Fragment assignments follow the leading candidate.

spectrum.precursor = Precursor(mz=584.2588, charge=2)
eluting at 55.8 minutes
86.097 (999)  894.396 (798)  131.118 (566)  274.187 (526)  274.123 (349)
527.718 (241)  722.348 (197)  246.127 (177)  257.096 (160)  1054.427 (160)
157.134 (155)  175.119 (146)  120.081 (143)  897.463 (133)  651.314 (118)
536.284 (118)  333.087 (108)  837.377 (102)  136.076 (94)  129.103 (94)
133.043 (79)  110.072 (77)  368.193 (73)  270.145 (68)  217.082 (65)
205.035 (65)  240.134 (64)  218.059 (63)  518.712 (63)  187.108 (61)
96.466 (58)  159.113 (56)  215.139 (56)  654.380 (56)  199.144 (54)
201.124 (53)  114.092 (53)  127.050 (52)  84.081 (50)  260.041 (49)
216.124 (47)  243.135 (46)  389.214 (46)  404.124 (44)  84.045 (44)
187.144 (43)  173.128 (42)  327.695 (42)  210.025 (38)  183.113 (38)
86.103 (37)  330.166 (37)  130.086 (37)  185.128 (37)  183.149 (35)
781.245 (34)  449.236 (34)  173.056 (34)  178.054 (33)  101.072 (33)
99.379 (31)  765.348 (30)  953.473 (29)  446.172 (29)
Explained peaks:
Imm-L/I	86.097
Imm-F	120.081
Imm-C(cam)	133.043
internal-GD	173.056
y1	175.119
internal-C[Carbamidomethyl]G	218.059
a2	246.127
b2	274.123
y2	274.187
internal-C[Carbamidomethyl]GD	333.087
y3	389.214
internal-C[Carbamidomethyl]GDA	404.124
b4	446.172
y9-H2O^2	518.712
y9^2	527.718
y4	536.284
y5	651.314
y6	722.348
y7	837.377
y8	894.396
y9	1054.427
Top hit: LC[Carbamidomethyl]GDADFDVR
Est. probability: 0.99
Other contenders: none found
Calculated monoisotopic mass: 1166.5026 Da
Intensity explained: 61%
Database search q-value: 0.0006
Order taken from the database: none

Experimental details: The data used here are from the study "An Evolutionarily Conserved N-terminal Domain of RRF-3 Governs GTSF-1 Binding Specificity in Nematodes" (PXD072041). Species listed for the study: Caenorhabditis briggsae and Pristionchus pacificus. Conditions of this sample: material: whole animals (gravid adults); genotype: wild type; treatment: IgG control (rabbit IgG); time: adult; extract: immunoprecipitation. The digest was prepared with trypsin. The fragmentation method was HCD, and the measurements were made on Q Exactive Plus.